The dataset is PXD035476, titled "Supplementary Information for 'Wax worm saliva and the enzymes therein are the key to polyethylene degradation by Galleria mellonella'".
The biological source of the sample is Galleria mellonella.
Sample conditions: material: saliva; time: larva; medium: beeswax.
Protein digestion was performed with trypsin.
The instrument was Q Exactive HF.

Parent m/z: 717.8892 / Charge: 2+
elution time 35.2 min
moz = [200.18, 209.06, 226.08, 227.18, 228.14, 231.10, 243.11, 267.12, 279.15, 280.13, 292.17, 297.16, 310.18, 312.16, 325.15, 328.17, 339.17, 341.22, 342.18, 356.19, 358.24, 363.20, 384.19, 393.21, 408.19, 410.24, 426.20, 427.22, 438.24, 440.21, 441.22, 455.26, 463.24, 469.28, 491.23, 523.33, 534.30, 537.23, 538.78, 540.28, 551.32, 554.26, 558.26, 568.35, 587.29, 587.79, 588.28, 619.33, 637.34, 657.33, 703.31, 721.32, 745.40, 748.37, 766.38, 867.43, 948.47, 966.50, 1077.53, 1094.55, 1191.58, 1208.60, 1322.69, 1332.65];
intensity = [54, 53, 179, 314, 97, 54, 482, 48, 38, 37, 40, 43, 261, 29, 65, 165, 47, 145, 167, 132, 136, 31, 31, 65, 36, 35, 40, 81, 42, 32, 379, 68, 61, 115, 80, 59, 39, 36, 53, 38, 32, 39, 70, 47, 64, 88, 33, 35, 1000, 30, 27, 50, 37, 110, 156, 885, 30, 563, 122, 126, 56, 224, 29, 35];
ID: LLNQVTEPVMYK, very high
PTMs: none | Formula: C65H107N15O19S | Error: +3.5 ppm | Share of listed intensity explained: 76% | Protein: Basic juvenile hormone-suppressible protein 2-like (LOC113516016, A0A6J1WMG8) | Position in protein: 39-50 | Taxon: Galleria mellonella | Measured neutral mass: 1433.764 Da
Peak annotations: 637.34 y5 | 867.43 y7 | 966.50 y8 | 243.11 internal-NQ | 441.22 y3 | 227.18 b2 | 310.18 y2 | 1208.60 y10 | 342.18 internal-NQV | 328.17 internal-PVM | 766.38 y6 | 341.22 b3 | 356.19 internal-LNQ | 1094.55 y9 | 1077.53 y9-NH3 | 469.28 b4 | 748.37 y6-H2O | 228.14 internal-LN | 427.22 internal-VTEP | 491.23 internal-PVMY | 455.26 internal-LNQV | 1191.58 y10-NH3 | 231.10 internal-TE | 538.78 y9-H2O++ | 568.35 b5 | 292.17 y2-H2O | 551.32 b5-NH3